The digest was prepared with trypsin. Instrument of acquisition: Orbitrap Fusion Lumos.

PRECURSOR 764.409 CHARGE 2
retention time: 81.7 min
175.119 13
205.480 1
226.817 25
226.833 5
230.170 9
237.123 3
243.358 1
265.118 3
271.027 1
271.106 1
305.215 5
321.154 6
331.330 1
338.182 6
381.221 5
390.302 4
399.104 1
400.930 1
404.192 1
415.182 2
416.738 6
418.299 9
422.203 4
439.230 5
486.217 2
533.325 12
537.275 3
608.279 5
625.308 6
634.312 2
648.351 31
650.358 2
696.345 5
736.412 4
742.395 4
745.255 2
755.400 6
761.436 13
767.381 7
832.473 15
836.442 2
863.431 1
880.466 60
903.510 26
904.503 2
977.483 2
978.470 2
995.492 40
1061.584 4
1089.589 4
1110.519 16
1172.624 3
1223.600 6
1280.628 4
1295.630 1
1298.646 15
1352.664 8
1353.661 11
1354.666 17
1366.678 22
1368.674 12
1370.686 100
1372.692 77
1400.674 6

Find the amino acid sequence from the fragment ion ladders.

The neutral mass calculated from the precursor m/z 764.409 and charge 2+ is 1526.803 Da.

From a start of water plus a proton (19.018), the y ions read from the C-terminal end:
y1 175.119: +156.101 = R
y2 338.182: +163.063 = Y
y3 439.230: +101.048 = T
y4 625.308: +186.078 = W
y5 696.345: +71.037 = A
y6 767.381: +71.036 = A
y7 880.466: +113.085 = L/I
y8 995.492: +115.026 = D
y9 1110.519: +115.027 = D
Intact peptide (MH+) less the final y ion: 417.29 = L/I with the terminal +304.21

b series, N-terminal end first, starting from the mass of a proton (1.007):
b1 418.299: +417.292 = L/I with the terminal +304.21
b2 533.325: +115.026 = D
b3 648.351: +115.026 = D
b4 761.436: +113.085 = L/I
b5 832.473: +71.037 = A
b6 903.510: +71.037 = A
b7 1089.589: +186.079 = W
Whole peptide (MH+, less water) minus the last b ion: 420.21 = unidentified residues

matched_peptide = [TMTpro]-LDDIAAWTYR; calculated_mass = 1526.805 Da. Caveat: nothing in these steps tells L from I.

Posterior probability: 99%
Explained peaks:
- y1, 175.119
- internal TY-CO, 237.123
- internal TY, 265.118
- intact tag, 305.215
- y2-NH3, 321.154
- y2, 338.182
- a1, 390.302
- internal DDIA, 415.182
- b1, 418.299
- y3-NH3, 422.203
- y3, 439.230
- b2, 533.325
- y4-NH3, 608.279
- y4, 625.308
- b3, 648.351
- y5, 696.345
- p-H2O²⁺, 755.400
- b4, 761.436
- y6, 767.381
- b5, 832.473
- y7, 880.466
- b6, 903.510
- y8-H2O, 977.483
- y8-NH3, 978.470
- y8, 995.492
- b7, 1089.589
- y9, 1110.519
- b8-H2O, 1172.624